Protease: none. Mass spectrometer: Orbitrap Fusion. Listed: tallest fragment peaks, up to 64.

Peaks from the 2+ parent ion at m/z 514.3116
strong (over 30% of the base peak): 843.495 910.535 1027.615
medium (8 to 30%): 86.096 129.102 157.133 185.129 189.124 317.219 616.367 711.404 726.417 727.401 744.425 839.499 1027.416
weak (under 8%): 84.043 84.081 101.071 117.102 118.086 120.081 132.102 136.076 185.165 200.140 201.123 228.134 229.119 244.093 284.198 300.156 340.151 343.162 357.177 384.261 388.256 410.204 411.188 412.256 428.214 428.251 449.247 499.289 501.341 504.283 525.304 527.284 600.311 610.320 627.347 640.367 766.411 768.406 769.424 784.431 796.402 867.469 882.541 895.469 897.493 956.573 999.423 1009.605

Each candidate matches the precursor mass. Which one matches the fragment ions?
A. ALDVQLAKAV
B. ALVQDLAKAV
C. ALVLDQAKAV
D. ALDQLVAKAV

B - ALVQDLAKAV.

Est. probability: 99%
Peak identities:
m/z 1027.615: precursor
m/z 910.535: b9
m/z 843.495: y8
m/z 86.096: imm(L/I)
m/z 157.133: a2
m/z 185.129: b2
m/z 744.425: y7
m/z 839.499: b8
m/z 616.367: y6
m/z 711.404: b7
m/z 726.417: y7-H2O
m/z 727.401: y7-NH3
m/z 317.219: y3
m/z 189.124: y2
m/z 200.140: int. AK
m/z 118.086: y1
m/z 343.162: int. VQD
m/z 228.134: int. VQ
m/z 84.081: imm(K-NH3)
m/z 284.198: b3
m/z 388.256: y4
m/z 357.177: int. QDL
m/z 244.093: int. QD
m/z 501.341: y5
m/z 527.284: b5
m/z 499.289: a5
m/z 882.541: a9
m/z 640.367: b6
m/z 101.071: imm(Q)
m/z 428.214: int. QDLA
m/z 428.251: int. DLAK
m/z 201.123: int. DL-CO
m/z 229.119: int. DL
m/z 956.573: y9
m/z 300.156: int. DLA
m/z 84.043: imm(Q-NH3)
m/z 412.256: b4
m/z 384.261: a4